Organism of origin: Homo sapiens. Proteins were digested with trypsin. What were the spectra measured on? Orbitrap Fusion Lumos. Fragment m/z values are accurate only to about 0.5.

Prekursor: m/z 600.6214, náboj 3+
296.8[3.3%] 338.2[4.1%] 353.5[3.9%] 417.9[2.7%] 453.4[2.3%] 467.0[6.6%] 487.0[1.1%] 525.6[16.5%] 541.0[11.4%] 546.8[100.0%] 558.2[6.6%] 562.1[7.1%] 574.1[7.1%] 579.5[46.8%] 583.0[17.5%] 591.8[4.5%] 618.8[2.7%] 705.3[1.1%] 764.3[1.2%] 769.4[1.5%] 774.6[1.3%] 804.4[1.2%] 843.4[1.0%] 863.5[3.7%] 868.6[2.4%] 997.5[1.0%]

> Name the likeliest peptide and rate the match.
(+229.16)-RHS(+79.97)LEVM(+15.99)NSM(+15.99)VR (0.99)

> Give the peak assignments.
769.4 y6, 868.6 y7 +V, 997.5 y8 +E, 546.8 y9-H2O²⁺, 296.8 b3-H3PO4²⁺, 353.5 b4-H3PO4²⁺, 417.9 b5-H3PO4²⁺, 541.0 b7-H3PO4²⁺

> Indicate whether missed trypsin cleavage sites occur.
Uncut after R1; total 1.

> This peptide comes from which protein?
Tyrosine-protein phosphatase non-receptor type 14 (PTPN14, Q15678), residues 640 to 651.

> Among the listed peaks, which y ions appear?
y6, y7 and y8.